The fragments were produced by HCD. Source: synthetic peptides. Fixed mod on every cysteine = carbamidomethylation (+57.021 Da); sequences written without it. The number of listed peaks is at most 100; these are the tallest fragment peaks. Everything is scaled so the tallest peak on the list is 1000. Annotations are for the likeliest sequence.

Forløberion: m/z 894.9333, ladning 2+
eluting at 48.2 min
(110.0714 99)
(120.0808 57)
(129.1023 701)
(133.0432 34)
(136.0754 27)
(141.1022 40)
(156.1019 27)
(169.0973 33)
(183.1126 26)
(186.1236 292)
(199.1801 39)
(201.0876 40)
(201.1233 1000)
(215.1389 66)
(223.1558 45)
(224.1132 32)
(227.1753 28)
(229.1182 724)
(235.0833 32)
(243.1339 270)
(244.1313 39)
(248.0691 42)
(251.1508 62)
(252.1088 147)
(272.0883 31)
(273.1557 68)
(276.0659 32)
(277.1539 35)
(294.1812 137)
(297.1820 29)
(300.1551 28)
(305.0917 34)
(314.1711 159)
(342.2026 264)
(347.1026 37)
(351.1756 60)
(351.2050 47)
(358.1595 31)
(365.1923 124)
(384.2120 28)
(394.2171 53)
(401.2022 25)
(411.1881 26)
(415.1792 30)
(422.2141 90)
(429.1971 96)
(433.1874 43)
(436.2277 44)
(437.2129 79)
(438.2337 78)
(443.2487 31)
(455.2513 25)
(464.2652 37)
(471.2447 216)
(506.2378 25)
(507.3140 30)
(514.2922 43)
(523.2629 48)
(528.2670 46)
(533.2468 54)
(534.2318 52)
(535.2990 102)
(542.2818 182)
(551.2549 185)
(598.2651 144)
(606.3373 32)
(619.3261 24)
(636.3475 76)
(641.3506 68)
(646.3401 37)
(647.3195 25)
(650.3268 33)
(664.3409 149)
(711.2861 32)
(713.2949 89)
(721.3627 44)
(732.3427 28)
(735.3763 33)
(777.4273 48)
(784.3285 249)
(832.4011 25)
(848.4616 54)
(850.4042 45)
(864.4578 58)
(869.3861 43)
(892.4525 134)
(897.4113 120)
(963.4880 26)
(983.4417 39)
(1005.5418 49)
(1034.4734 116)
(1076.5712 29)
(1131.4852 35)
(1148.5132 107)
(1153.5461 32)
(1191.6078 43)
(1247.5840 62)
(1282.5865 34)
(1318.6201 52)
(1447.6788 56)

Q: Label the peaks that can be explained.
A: 294.1812: y2, 351.2050: y3, 438.2337: y4, 598.2651: y5, 713.2949: y6, 784.3285: y7, 897.4113: y8, 1034.4734: y9, 1148.5132: y10, 1247.5840: y11, 1318.6201: y12, 229.1182: b2, 342.2026: b3, 471.2447: b4, 542.2818: b5, 641.3506: b6, 892.4525: b8, 1005.5418: b9, 1076.5712: b10, 1191.6078: b11, 277.1539: y2-NH3, 1131.4852: y10-NH3, 201.1233: a2, 443.2487: a4, 864.4578: a8, 186.1236: GK internal, 199.1801: II-CO internal, 201.0876: EA internal, 215.1389: IE-CO internal, 223.1558: HI-CO internal, 224.1132: NH-CO internal, 227.1753: II internal, 243.1339: IE internal, 248.0691: CS internal, 251.1508: HI internal, 252.1088: NH internal, 273.1557: SGK internal, 276.0659: DC internal, 300.1551: EAV internal, 305.0917: CSG internal, 314.1711: IEA internal, 347.1026: ADC internal, 351.1756: VNH internal, 365.1923: NHI internal, 422.2141: AVNH internal, 433.1874: CSGK internal, 436.2277: NHIA internal, 437.2129: HIAD internal, 464.2652: VNHI internal, 110.0714: H immonium, 120.0808: F immonium, 133.0432: C(cam) immonium

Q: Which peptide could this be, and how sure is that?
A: DIIEAVNHIADCSGKF [99%]

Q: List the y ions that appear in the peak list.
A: y2, y3, y4, y5, y6, y7, y8, y9, y10, y11 and y12.

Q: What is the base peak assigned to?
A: m/z 201.1233, ion a2, the first 2 residues (DI), charge 1+, minus CO.